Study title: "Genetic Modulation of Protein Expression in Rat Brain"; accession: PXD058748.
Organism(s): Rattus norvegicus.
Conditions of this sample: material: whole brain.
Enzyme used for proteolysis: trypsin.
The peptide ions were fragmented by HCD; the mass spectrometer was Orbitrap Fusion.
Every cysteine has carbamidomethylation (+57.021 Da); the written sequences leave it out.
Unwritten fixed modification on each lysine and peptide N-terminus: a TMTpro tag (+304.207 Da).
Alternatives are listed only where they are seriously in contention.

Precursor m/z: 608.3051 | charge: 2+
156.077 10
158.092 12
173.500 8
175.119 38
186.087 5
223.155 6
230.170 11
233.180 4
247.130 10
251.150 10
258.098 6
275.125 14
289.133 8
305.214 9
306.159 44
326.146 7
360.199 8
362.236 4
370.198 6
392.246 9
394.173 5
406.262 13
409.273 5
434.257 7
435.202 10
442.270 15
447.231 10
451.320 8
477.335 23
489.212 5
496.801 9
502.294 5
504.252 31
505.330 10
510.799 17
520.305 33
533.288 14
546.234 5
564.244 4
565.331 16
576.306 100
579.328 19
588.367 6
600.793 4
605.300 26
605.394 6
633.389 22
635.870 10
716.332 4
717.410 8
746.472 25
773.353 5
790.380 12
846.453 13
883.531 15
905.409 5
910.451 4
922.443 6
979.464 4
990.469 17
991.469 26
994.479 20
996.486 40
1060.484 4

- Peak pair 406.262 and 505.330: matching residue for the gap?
  Here the gap is 99.068, a match for valine (V) with its residue mass of 99.068.

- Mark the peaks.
  158.092 = y1-17, 175.119 = y1, 289.133 = y2-17, 305.214 = whole tag, 306.159 = y2, 406.262 = b1, 435.202 = y3, 477.335 = a2, 505.330 = b2, 546.234 = y4-18, 564.244 = y4, 576.306 = precursor-64^2+, 588.367 = b3-64, 717.410 = b4-64, 846.453 = b5-64, 910.451 = b5

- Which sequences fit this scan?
  TVM[+15.9949]EEMR
ID confidence: 99%

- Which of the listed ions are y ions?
  y1, y2, y3 and y4.

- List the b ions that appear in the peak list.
  b1, b2 and b5.